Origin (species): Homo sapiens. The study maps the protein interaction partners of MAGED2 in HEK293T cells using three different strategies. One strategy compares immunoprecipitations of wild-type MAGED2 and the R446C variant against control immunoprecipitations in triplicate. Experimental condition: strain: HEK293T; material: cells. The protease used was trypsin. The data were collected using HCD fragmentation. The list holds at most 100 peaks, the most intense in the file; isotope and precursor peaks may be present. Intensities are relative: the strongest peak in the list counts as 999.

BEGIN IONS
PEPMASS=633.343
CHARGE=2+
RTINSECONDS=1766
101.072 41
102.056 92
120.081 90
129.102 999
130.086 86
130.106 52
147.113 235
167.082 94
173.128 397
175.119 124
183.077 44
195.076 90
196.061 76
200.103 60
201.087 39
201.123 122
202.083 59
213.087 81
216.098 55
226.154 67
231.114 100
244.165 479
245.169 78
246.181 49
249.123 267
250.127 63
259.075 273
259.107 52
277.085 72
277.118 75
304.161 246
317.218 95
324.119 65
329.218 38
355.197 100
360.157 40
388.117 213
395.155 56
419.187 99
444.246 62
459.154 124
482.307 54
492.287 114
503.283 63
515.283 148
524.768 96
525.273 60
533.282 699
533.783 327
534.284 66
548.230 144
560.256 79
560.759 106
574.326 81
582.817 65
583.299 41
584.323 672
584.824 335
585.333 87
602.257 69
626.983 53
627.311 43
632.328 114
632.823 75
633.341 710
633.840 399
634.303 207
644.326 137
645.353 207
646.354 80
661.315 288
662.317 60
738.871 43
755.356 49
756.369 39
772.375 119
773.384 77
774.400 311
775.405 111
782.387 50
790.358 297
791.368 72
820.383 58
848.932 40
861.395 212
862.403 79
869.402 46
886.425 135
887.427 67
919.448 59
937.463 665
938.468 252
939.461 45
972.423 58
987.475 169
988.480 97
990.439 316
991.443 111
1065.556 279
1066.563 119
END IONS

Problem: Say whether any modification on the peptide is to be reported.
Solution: No.

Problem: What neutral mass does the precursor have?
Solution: 1264.671 Da, from (m/z − 1.00728) × 2.

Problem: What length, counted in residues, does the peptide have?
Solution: 12 residues in total.

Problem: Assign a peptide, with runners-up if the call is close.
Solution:
  TVKYEAAGEAVK: 99%

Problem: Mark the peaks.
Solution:
y1 147.113
y2 246.181
y3 317.218
y5 503.283
y7 645.353
y8 774.400
y9 937.463
y10 1065.556
y10^2+ 533.282
y11^2+ 582.817
b2 201.123
b3 329.218
b4 492.287
y1-H2O 129.102
y1-NH3 130.086
y9-H2O 919.448
y10-NH3^2+ 524.768
a2 173.128
prec^2+ 633.341
internal AAG 200.103
Imm-E 102.056
y1-H2O iso1 130.106
y10-NH3^2+ iso1 525.273
y10^2+ iso1 533.783
y10^2+ iso2 534.284
prec^2+ iso1 633.840
y7 iso1 646.354
y8 iso1 775.405
y9 iso1 938.468
y10 iso1 1066.563
Another precursor seems to contribute: EFTNQEAAEPK [z=2] - y2 244.165, b2 277.118, y4 444.246, y5 515.283, y6 644.326, y8 886.425, y9 987.475